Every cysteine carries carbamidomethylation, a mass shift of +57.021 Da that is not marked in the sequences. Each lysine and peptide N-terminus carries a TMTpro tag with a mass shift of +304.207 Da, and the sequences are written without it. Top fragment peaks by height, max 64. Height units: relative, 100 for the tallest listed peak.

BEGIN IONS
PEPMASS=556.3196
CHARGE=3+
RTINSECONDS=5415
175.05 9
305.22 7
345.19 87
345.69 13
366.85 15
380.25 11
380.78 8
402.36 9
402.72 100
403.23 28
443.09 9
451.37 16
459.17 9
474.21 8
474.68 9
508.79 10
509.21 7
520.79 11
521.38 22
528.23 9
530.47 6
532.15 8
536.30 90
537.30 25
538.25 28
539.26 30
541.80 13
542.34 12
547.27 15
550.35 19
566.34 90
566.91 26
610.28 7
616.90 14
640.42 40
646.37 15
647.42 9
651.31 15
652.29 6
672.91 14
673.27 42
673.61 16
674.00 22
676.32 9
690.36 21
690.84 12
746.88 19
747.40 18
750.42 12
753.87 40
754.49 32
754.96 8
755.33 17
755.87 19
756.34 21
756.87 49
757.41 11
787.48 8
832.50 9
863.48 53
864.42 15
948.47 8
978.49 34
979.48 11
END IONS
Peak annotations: y1 +R at 175.05, y4 +TFI at 536.30, y5 +D at 651.31, y6 +V at 750.42, y7 +L at 863.48, y8 +D at 978.49, y9++ +D at 547.27, b3++ +RID at 345.19, b4++ +D at 402.72, b5++ +L at 459.17, b6++ +V at 508.79, b7++ +D at 566.34, b8++ +T at 616.90, b9++ +F at 690.36, b10++ +I at 746.88, b4-NH3 at 787.48, precursor-H2O+++ at 550.35, y4 M+1 at 537.30, y5 M+1 at 652.29, y7 M+1 at 864.42, y8 M+1 at 979.48
Possible peptides:
- RIDDLVDTFIR	0.99
PTMs: only the fixed ones | Theoretical neutral mass: 1665.9375 Da | Error: -0.3 ppm | Intensity explained: 48% | Bond coverage: 9 of 10 | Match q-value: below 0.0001 | Taxon: Streptomyces formicae | Observed mass: 1665.937 Da | Residues the ladder does not order: R1-I2

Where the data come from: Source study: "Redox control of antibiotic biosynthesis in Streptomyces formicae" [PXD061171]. Taxon: Streptomyces formicae. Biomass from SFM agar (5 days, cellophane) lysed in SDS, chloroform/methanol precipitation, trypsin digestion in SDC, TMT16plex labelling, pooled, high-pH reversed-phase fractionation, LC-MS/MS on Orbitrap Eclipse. Sample conditions: material: whole-cell biomass; medium: SFM agar; time: 5 days growth. The protein sample was treated with trypsin for digestion. Acquisition details: instrument Orbitrap Eclipse, fragmentation CID. MS2 resolution: low (0.5 m/z tolerance).